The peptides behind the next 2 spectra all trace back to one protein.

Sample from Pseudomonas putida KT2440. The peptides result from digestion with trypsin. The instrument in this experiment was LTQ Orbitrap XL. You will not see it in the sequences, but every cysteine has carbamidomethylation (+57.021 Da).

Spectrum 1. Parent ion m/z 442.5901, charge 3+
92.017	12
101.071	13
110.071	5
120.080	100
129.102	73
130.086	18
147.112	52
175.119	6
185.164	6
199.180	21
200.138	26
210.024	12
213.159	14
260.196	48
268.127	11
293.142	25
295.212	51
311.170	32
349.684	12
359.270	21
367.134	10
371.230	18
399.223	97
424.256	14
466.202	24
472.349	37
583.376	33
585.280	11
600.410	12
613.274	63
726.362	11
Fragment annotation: immonium Q at 101.071, immonium H at 110.071, immonium F at 120.080, y(1)-H2O at 129.102, y(1)-NH3 at 130.086, y(1) at 147.112, IV-CO internal at 185.164, IV internal at 213.159, y(2) at 260.196, y(3) at 359.270, b(4) at 367.134, b(5) at 466.202, y(4) at 472.349, y(5)-NH3 at 583.376, a(6) at 585.280, y(5) at 600.410, b(6) at 613.274, b(7) at 726.362
Likeliest peptide: GDHGVFLQIVLK
Confidence: 0.99

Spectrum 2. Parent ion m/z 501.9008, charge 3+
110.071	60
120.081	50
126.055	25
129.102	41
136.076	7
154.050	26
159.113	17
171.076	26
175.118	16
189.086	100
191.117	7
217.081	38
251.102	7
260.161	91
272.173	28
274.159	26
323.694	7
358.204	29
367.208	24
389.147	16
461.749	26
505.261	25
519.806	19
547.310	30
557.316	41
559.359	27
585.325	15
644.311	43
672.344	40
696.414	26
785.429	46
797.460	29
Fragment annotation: immonium H at 110.071, immonium Y at 136.076, y(1) at 175.118, a(2) at 189.086, b(2) at 217.081, YS internal at 251.102, y(2) at 272.173, y(7)++ at 461.749, y(8)++ at 505.261, y(4) at 557.316, y(10)++ at 644.311, y(5) at 672.344, y(6) at 785.429
Likeliest peptide: SEDYSHLDWVPR
Confidence: 0.99
Looks chimeric with: HRGPVVSVMAGITHATLVR (4+), giving b(5) at 547.310, y(5) at 559.359, y(6) at 696.414, y(7) at 797.460

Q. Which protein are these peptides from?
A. LPS-assembly protein LptD (lptD, A5VXJ8).

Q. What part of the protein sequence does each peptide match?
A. SEDYSHLDWVPR (100-111), GDHGVFLQIVLK (895-906).

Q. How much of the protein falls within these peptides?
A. The peptides cover 24 of the 935 residues, i.e. 3%.